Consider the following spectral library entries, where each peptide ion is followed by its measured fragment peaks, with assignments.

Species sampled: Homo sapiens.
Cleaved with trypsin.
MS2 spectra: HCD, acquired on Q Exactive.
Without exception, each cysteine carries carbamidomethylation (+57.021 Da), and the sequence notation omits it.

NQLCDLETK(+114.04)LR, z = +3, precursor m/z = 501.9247
102.056	53 "imm(E)"
110.072	94
115.051	40
120.081	100
129.103	73
130.087	30
132.077	58
136.076	24
141.103	45
147.113	44
165.076	20
169.097	31
175.072	20
175.119	72 "y1"
189.160	23
199.181	25
201.112	69
201.123	26
215.139	74
217.733	73
226.083	45 "b2-NH3"
243.109	64 "b2"
243.134	31
262.140	28
267.123	21
276.065	35
285.134	55
288.204	47 "y2"
317.669	26
333.178	37
336.228	20
356.193	24 "b3"
389.150	29 "internal LCD"
446.262	27
530.345	33 "y3"
597.348	20
602.409	22
631.391	91 "y4"
646.377	21
760.436	48 "y5"
Confidence: high

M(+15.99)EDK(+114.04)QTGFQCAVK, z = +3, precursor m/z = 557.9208
101.072	28 "imm(Q)"
110.072	14
115.051	22
120.081	100 "imm(F)"
129.103	60 "y1-H2O"
130.087	52 "y1-NH3"
136.076	28
141.103	17
143.118	11
147.113	76 "y1"
159.077	15 "internal TG"
175.119	15
177.103	20
185.093	21
219.230	14
232.075	16 "internal CA"
246.182	22 "y2"
249.090	23 "a2"
259.076	13 "b2-H2O"
265.633	14
269.122	15
277.086	18 "b2"
291.167	13
294.143	13
297.632	23
317.219	16 "y3"
321.149	12
326.142	25
331.144	16 "internal CAV"
343.108	24
392.113	14 "b3"
409.139	12
477.251	54 "y4"
551.285	15
587.298	13
588.283	30 "y5-NH3"
605.310	50 "y5"
752.378	39 "y6"
809.400	67 "y7"
910.448	29 "y8"
Confidence: high